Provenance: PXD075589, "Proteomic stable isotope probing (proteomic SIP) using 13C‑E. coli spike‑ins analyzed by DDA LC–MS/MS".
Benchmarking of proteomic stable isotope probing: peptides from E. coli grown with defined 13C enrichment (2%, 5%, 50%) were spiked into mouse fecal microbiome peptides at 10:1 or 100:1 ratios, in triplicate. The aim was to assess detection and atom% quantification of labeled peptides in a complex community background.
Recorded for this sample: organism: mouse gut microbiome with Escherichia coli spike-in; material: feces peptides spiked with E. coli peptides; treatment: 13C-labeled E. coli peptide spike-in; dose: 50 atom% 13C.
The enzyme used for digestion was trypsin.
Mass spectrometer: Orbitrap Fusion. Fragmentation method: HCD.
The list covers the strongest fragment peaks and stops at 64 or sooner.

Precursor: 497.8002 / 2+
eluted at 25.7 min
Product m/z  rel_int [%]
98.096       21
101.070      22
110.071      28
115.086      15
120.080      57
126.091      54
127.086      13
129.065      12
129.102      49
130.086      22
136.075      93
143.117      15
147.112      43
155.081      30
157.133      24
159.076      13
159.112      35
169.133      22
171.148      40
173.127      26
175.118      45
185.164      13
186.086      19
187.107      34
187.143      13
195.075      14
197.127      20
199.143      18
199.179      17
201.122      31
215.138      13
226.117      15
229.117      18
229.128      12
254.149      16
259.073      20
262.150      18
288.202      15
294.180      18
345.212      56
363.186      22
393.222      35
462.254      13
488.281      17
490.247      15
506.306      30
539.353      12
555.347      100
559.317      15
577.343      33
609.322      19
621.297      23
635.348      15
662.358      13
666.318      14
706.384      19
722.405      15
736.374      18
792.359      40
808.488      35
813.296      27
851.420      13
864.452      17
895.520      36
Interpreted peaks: 555.347: y5 | 345.212: y3 | 129.102: y1-H2O | 147.112: y1 | 895.520: y9 | 808.488: y8 | 159.112: a2 | 187.107: b2 | 130.086: y1-NH3 | 294.180: PVP internal | 254.149: GPV internal | 226.117: b3-H2O
Peptide call: VSGPVPLPTK, confident, 99%
Molecular formula: C46H79N11O13; Calculated mass: 993.5859 Da; Error: -0.0 ppm; Matched intensity: 28%; Cleavages seen: 5 of 9; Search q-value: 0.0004; Measured neutral mass: 993.586 Da; Order not shown by the fragments: G3-V5, P6-L7, P8-T9
Apparently also in the isolation window: SETHGGEDVAIFAR [z=3] - 175.118: y1 | 393.222: y3 | 506.306: y4 | 577.343: y5 | 813.296: b8